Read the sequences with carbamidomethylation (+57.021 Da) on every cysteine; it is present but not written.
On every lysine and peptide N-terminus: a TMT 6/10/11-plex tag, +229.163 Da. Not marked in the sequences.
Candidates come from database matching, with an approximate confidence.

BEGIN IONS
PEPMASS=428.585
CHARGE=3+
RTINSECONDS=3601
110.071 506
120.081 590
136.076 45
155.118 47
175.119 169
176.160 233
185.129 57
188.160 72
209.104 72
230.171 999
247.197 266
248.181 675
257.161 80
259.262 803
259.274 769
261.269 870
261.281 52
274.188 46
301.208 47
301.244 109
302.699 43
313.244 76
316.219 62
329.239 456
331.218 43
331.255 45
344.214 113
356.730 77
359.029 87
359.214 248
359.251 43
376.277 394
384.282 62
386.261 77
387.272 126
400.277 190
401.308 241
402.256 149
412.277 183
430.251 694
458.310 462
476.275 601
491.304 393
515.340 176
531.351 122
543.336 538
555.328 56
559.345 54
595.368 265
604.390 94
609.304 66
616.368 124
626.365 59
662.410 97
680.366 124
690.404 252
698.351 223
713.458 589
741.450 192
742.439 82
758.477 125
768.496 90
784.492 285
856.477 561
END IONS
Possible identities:
* VM(ox)FGLDK - secure
Modified residues: oxidation on M2
Chemical formula: C53[13C]8H100N10[15N]2O15S
Theoretical neutral mass: 1282.7361 Da
Share of listed intensity explained: 27%
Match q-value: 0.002
Protein: Surfactin synthase subunit 2 (srfAB, Q04747)
Location: 1264-1270
Protein's organism: Bacillus subtilis
Precursor neutral mass: 1282.733 Da
Ion assignments:
mz,ion
120.081,immonium F
230.171,cleaved tag
301.244,a1
302.699,y3 2+
329.239,b1
359.251,y1-NH3
376.277,y1
412.277,b2-CH4SO
476.275,b2
491.304,y2
559.345,b3-CH4SO
604.390,y3
616.368,b4-CH4SO
680.366,b4

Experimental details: The sample analysed here came from Bacillus subtilis PY79. Sample details: strain: PY79; material: mature spores; extract: high pH reversed-phase peptide fraction; fraction: 6. Digestion protease: trypsin. Tandem mass spectra were obtained on Orbitrap Fusion.